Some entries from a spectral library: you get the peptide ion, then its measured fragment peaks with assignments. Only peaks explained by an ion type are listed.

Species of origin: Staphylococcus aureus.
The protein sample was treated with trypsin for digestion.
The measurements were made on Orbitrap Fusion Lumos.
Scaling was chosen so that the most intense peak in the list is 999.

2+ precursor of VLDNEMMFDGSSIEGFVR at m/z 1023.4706
175.118(86) y1
185.164(102) a2
202.082(20) internal-DN-CO
213.159(65) b2
230.076(58) internal-DN
244.092(61) internal-NE
328.187(38) b3
359.119(106) internal-DNE
375.133(64) internal-NEM
421.257(29) y3
425.206(30) b4-NH3
442.230(24) b4
472.205(62) internal-LDNE
478.277(217) y4
490.159(36) internal-DNEM
506.173(19) internal-NEMM
554.246(70) b5-NH3
571.272(68) b5
607.317(52) y5
685.279(29) b6-NH3
702.316(23) b6
720.399(34) y6
807.440(85) y7
894.470(73) y8
951.489(782) y9
1048.501(30) y10-H2O
1066.516(601) y10
1195.568(39) y11-H2O
1213.585(999) y11
1326.620(44) y12-H2O
1344.622(802) y12
1475.663(712) y13
1586.686(42) y14-H2O
1604.715(172) y14
1718.768(35) y15
1833.783(105) y16
Match confidence: 0.99

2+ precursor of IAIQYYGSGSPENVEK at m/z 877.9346
136.076(89) immonium Y
147.114(39) y1
157.134(107) a2
185.129(273) b2
242.151(250) internal-IQ
258.145(43) y2-H2O
276.156(68) y2
298.214(113) b3
313.189(183) internal-AIQ
341.147(103) internal-PEN
405.216(59) internal-IQY
426.272(70) b4
476.255(128) internal-AIQY
489.268(131) y4
589.342(100) b5
698.337(85) y6-NH3
715.366(569) y6
720.334(97) y13-H2O^2
802.404(110) y7
859.426(159) y8
946.452(132) y9
1003.477(999) y10
1166.538(649) y11
1329.605(797) y12
1440.621(196) y13-NH3
Match confidence: 0.99